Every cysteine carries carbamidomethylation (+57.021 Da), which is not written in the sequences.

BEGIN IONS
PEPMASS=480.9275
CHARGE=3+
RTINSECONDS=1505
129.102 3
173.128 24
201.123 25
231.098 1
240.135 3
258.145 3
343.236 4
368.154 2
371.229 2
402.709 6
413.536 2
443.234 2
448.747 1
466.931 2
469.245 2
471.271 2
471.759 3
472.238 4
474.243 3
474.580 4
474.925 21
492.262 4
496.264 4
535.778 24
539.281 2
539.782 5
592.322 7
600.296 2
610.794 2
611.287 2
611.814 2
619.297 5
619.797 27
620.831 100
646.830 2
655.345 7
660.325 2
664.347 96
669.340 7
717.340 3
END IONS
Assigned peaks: y7^2 at 448.747, y8^2 +S at 492.262, y9^2 +S at 535.778, y10^2 +L at 592.322, y11^2 +G at 620.831, y12^2 +S at 664.347, y12^3 at 443.234, b2 +LS at 201.123, b3 +G at 258.145, b4 +L at 371.229, y1-H2O at 129.102, y12-H2O^2 at 655.345, b3-H2O at 240.135, a2 at 173.128, a4 at 343.236, precursor-H2O^3 at 474.925
Candidates, best first:
* LSGLSSVGHNWRK (confidence 99%)
Elemental formula: C63H101N21O18
Mass error: -1.9 ppm

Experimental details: The sample: run type: standard. Fragmentation: HCD. Material: synthetic peptides.